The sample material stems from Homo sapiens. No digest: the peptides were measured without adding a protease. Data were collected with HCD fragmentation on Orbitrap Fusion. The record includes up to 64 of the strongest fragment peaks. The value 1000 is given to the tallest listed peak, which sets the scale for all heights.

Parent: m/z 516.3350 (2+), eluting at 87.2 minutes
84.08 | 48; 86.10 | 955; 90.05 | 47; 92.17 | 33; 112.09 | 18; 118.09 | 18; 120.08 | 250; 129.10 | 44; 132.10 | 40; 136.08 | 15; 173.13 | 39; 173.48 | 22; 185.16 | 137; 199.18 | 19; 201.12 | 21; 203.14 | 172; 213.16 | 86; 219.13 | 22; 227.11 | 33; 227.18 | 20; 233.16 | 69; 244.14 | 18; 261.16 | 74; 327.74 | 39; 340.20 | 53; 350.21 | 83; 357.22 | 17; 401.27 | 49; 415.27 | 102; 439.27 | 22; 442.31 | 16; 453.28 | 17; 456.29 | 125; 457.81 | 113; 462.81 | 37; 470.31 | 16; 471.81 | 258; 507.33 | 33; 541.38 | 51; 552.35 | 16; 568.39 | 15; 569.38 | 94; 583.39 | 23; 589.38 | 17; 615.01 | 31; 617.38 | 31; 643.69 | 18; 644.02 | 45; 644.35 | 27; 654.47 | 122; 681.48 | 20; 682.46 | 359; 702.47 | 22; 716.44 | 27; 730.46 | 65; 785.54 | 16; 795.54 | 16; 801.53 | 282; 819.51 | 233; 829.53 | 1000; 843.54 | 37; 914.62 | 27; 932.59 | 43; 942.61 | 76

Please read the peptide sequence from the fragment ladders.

With m/z 516.3350 and charge 2+, the precursor has a neutral mass of 1030.655 Da.

y series, read from the C-terminus, beginning at water plus a proton (19.018):
y1 90.05: +71.03 = A
y2 203.14: +113.09 = L/I
y3 350.21: +147.07 = F
y? 819.51: +469.30 = an unassigned stretch
y? 932.59: +113.08 = L/I
Subtracting the last y ion from MH+: 99.07 = V

b ladder, starting at 1.007 for a proton, read from the N-terminus:
b2 213.16: +212.15 = tentatively L/I + V, order unknown
b4 456.29: +243.13 = tentatively D + K, or R + S, order unknown
b5 569.38: +113.09 = L/I
b6 682.46: +113.08 = L/I
b7 829.53: +147.07 = F
b8 942.61: +113.08 = L/I
Going from the last b ion to the whole peptide (MH+ minus water): 71.04 = A

What the steps support is VL[gap 243.13]LLFLA; they leave the rest open. L stands for leucine or isoleucine, which have the same mass.

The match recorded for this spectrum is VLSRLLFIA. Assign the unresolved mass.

Gap 243.13 -> SR (243.133)
Total: 1030.654 Da calculated, 1030.655 Da from the precursor.

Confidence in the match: firm, 99%
Marked peaks:
86.10: immonium L/I
90.05: y1
112.09: immonium R-NH3
120.08: immonium F
173.13: int(LS-CO)
185.16: a2
199.18: int(LL-CO)
201.12: int(LS)
203.14: y2
213.16: b2
227.18: int(LL)
233.16: int(LF-CO)
244.14: int(SR)
261.16: int(LF)
350.21: y3
357.22: int(LSR)
415.27: b7²⁺
439.27: b4-NH3
456.29: b4
462.81: b8-H2O²⁺
470.31: int(LSRL)
471.81: b8²⁺
507.33: precursor-H2O²⁺
541.38: a5
552.35: b5-NH3
569.38: b5
654.47: a6
682.46: b6
801.53: a7
819.51: y7
829.53: b7
914.62: a8
932.59: y8
942.61: b8